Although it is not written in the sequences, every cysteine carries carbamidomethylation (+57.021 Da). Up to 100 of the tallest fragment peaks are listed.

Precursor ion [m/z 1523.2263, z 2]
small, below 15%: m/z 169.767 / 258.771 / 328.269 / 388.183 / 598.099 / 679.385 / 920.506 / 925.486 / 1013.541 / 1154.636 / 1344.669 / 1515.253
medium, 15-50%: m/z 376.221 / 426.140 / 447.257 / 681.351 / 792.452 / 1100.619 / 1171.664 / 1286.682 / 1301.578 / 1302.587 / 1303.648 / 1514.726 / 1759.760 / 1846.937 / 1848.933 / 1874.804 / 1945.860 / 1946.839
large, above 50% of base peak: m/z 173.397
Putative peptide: GLALNLNLQYAN(+0.98)GNTSVTQEM(+15.99)DAYASAAK - probable, 85%
Molecular formula: C129H205N35O48S
Theoretical neutral mass: 3044.4397 Da
Error: -0.5 ppm
Matched intensity: 52%
Cleavages seen: 7 of 28
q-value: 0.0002
Protein's organism: Ferrimicrobium acidiphilum
Order not fixed by the main ion series: G1-Y10, G13-V17, T18-D22, A23-Y24, S26-K29
Annotation: {"y4": 376.221, "y5": 447.257, "b7-NH3": 679.385, "y7": 681.351, "b8-NH3": 792.452, "b9-NH3": 920.506, "b10": 1100.619, "b11-NH3": 1154.636, "b11": 1171.664, "b12": 1286.682, "y12": 1301.578, "y12 13C": 1302.587, "p-NH3²⁺": 1514.726, "y17": 1759.760, "y18": 1874.804, "y19": 1945.860}

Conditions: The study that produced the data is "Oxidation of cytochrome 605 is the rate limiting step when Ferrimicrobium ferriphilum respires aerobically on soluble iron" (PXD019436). The biological source of the sample is Ferrimicrobium acidiphilum DSM 19497. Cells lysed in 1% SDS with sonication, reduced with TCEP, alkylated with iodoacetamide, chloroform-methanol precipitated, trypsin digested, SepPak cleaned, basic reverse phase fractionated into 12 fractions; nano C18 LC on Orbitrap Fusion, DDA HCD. Sample conditions: run type: fraction series; strain: DSM 19497; material: cells; fraction: basic reverse phase fraction 01. Enzymatic digestion was performed using trypsin. MS2 spectra: HCD, acquired on Orbitrap Fusion.